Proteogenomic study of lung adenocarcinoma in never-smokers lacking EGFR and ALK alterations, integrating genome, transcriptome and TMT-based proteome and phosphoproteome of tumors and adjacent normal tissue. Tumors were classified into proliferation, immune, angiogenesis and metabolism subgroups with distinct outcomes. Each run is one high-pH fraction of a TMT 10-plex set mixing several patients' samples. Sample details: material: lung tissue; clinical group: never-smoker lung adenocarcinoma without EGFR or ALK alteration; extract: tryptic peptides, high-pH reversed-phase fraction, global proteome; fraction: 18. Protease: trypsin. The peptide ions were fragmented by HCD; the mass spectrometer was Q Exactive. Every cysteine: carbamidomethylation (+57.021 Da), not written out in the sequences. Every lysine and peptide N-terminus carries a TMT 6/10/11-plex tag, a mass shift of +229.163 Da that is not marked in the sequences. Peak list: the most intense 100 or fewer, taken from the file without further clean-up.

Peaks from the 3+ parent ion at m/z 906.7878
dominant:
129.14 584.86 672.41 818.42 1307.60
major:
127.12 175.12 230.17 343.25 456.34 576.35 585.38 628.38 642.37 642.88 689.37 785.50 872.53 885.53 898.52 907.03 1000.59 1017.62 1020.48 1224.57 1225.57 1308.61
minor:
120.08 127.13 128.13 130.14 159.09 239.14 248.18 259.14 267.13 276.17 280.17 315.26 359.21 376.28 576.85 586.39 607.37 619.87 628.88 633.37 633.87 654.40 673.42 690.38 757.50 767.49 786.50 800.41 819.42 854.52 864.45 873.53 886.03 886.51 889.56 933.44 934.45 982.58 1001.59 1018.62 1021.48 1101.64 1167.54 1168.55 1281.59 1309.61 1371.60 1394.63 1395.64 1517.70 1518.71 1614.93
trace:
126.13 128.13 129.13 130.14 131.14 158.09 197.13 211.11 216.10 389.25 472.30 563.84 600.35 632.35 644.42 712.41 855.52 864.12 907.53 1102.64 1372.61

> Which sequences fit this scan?
LIESLSQM(+15.99)LSM(+15.99)GFSDEGGWLTR [probable]

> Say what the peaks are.
b4 672.41
reporter ion 129.14
y12-CH4SO 1307.60
y7 818.42
b5 785.50
tag ion 230.17
y11 1224.57
y12-CH4SO M+1 1308.61
b3 585.38
b6 872.53
y9 1020.48
b1 343.25
y6 689.37
b7 1000.59
reporter ion 127.12
b2 456.34
y11 M+1 1225.57
y1 175.12
y13-CH4SO 1394.63
b6-H2O 854.52
y10 1167.54
b4-H2O 654.40
y9 M+1 1021.48
b4 M+1 673.42
b5 M+1 786.50
y7 M+1 819.42
y8 933.44
b6 M+1 873.53
y13-CH4SO M+1 1395.64
b5-H2O 767.49
a5 757.50
a1 315.26
Imm-W 159.09
y12-CH4SO M+2 1309.61
Imm-F 120.08
y6 M+1 690.38
b7-H2O 982.58
reporter ion 127.13
reporter ion 128.13
b3 M+1 586.39
y2 276.17
y7-H2O 800.41
b7 M+1 1001.59
y12 1371.60
y2-NH3 259.14
y10 M+1 1168.55
reporter ion 130.14
y8 M+1 934.45
b6-H2O M+1 855.52
y3 389.25
reporter ion 126.13
reporter ion 129.13
reporter ion 131.14
internal SQ 216.10
y5 632.35
reporter ion 128.13
y12 M+1 1372.61
a4 644.42
y1-NH3 158.09
reporter ion 130.14

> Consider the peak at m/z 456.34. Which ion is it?
Assignment for m/z 456.34: b2, i.e. the first 2 residues (LI), charge 1+.

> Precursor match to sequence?
Calc. m/z 906.7821, error +6.3 ppm.

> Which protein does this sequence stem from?
Sequestosome-1 (SQSTM1, Q13501), residues 394 to 415.

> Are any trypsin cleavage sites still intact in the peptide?
There are none.